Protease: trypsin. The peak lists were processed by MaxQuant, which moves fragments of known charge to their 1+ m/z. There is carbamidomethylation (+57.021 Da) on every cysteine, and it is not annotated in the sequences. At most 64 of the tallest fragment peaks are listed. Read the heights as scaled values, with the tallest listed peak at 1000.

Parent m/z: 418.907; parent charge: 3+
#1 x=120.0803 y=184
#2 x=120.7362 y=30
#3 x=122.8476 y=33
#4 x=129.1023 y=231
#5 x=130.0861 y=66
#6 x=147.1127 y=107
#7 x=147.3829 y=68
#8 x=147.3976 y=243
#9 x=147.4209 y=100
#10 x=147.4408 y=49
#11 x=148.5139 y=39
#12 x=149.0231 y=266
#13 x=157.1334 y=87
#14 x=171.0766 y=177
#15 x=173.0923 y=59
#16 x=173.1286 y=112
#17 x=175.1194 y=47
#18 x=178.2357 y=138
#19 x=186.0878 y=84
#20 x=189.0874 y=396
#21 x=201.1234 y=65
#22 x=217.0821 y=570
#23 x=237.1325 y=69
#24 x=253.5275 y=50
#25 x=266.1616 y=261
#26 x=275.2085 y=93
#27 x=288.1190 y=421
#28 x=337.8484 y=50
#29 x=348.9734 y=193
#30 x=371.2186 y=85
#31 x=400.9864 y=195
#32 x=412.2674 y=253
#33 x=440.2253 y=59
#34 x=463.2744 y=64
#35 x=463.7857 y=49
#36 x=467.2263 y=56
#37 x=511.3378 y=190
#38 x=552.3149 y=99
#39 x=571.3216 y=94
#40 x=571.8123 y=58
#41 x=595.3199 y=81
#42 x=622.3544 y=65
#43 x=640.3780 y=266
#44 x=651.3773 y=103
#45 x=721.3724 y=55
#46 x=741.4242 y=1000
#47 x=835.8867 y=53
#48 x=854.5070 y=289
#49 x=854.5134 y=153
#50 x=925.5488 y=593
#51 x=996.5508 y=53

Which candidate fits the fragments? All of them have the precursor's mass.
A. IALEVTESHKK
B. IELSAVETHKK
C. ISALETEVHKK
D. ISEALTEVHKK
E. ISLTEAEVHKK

Select D (ISEALTEVHKK).

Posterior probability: 0.99
Identified fragments: y1-H2O at 129.1023, y1-NH3 at 130.0861, y1 at 147.1127, a2 at 173.1286, b2 at 201.1234, y2 at 275.2085, internal-SEA at 288.1190, y6(2+) at 371.2186, y3 at 412.2674, y8(2+) at 463.2744, internal-TEVH at 467.2263, y4 at 511.3378, y10(2+) at 571.3216, y5 at 640.3780, y6 at 741.4242, y7 at 854.5070, y8 at 925.5488